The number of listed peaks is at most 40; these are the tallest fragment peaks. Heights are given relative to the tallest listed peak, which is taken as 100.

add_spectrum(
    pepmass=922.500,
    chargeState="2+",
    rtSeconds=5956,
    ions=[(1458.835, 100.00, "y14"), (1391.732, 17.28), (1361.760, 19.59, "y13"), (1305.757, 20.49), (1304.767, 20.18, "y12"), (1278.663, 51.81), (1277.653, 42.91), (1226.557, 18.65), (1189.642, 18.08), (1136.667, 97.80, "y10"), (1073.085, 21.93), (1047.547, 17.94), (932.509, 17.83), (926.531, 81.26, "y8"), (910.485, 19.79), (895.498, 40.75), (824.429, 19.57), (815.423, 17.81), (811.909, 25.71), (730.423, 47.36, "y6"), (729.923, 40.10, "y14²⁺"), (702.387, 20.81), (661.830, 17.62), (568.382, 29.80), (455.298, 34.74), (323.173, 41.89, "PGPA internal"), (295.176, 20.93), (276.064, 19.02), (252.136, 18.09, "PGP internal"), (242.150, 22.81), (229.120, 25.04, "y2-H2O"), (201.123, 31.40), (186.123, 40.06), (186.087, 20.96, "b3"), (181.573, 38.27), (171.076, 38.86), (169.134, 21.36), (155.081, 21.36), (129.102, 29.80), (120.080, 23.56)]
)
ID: GGAAEPGPAPIPVEVRVDL
Match confidence: 0.90
Close rivals: -
Modified residues: none | Elemental formula: C82H134N22O26 | Calculated monoisotopic mass: 1842.9840 Da | Backbone bonds with an ion: 7 of 18 | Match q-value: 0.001 | Protein match: Leucine-rich repeat-containing protein 14 (LRRC14, Q15048) | Location: 153-171 | Observed mass: 1842.985 Da | Cleavage: one end was not made by the enzyme | Order not shown by the fragments: G1-A3, A4-E5, P8-A9, P10-I11, P12-V13, E14-L19

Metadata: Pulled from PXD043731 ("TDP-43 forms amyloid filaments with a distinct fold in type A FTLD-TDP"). Taxonomy: Homo sapiens. Cleaved with chymotrypsin. Fragmentation: HCD; instrument: Orbitrap Eclipse.